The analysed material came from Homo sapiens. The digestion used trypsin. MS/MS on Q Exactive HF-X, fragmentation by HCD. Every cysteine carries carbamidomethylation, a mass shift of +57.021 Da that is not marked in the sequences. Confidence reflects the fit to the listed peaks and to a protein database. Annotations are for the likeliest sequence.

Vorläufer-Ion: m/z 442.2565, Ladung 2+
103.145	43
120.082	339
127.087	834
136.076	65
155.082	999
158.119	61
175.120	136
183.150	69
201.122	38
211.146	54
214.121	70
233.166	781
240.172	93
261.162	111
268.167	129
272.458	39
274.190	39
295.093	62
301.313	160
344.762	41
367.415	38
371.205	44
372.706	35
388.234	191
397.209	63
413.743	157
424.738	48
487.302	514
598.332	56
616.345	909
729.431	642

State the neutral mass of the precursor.
Using (m/z − 1.00728) × 2, the mass is 882.498 Da.

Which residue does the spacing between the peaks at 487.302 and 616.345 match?
Observed 129.043, residue mass 129.043, matched to glutamate (E).

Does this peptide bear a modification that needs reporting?
Nope.

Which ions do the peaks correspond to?
155.082 -> b2, 616.345 -> y5, 127.087 -> a2, 729.431 -> y6, 487.302 -> y4, 388.234 -> y3, 413.743 -> y7²⁺, 175.120 -> y1, 268.167 -> b3, 240.172 -> a3, 214.121 -> int. VN, 183.150 -> int. PL-CO, 397.209 -> b4, 598.332 -> y5-H2O, 211.146 -> int. PL, 371.205 -> y3-NH3, 274.190 -> y2

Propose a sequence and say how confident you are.
GPLEVNVR
P(correct): 99%

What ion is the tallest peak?
m/z 155.082 = b2; the first 2 residues (GP), charge 1+.

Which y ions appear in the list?
y1, y2, y3, y4, y5, y6 and y7.

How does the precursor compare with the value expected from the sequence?
The m/z should be 442.2534 in theory, so the error is +6.9 ppm.